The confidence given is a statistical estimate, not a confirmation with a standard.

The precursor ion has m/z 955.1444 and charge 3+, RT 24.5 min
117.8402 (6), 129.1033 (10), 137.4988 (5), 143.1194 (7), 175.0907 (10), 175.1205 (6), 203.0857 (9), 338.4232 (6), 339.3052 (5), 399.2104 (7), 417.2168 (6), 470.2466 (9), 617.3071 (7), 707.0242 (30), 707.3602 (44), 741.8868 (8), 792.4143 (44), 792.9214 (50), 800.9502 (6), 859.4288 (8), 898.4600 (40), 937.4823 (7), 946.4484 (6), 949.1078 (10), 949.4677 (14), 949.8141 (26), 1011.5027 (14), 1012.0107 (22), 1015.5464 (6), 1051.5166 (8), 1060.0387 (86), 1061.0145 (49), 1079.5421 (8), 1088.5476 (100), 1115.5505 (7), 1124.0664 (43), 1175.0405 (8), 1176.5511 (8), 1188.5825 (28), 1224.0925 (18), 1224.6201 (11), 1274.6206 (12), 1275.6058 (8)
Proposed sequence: AMLTAEAGPPEPDTPAPSDREAAALSAAR
Probability correct: 0.90
Close rivals: -
Elemental formula: C120H195N35O44S; Mass error: +10.3 ppm; Bonds covered: 13 of 28; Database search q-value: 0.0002; Protein match: tRNA modification GTPase MnmE (trmE, A0A4P6HIL3); Residues the ladder does not order: A1-M2, P10-E11, P12-D13, P15-D19, R20-A28
Peak assignments: 175.0907 a2, 175.1205 y1, 203.0857 b2, 399.2104 b4-H2O, 417.2168 b4, 470.2466 b5-H2O, 617.3071 b6, 741.8868 y15^2, 792.4143 y16^2, 792.9214 y16^2 iso1, 898.4600 y18^2, 949.4677 prec-NH3^3, 1011.5027 y20^2, 1012.0107 y20^2 iso1, 1015.5464 y10, 1051.5166 y21-NH3^2, 1060.0387 y21^2, 1079.5421 y22-H2O^2, 1088.5476 y22^2, 1115.5505 y23-NH3^2, 1124.0664 y23^2, 1188.5825 y24^2, 1224.0925 y25^2, 1274.6206 y26^2

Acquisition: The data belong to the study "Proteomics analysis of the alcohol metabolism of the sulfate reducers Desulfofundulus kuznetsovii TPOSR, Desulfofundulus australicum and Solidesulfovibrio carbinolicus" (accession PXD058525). Sample details: material: cells; genotype: wild type; treatment: electron donor: ethanol; dose: 20 mM; medium: sulfate basal medium with cobalt and vitamin B12; time: mid-exponential phase. enzyme=trypsin. Recorded with HCD fragmentation (instrument: Orbitrap Exploris 480).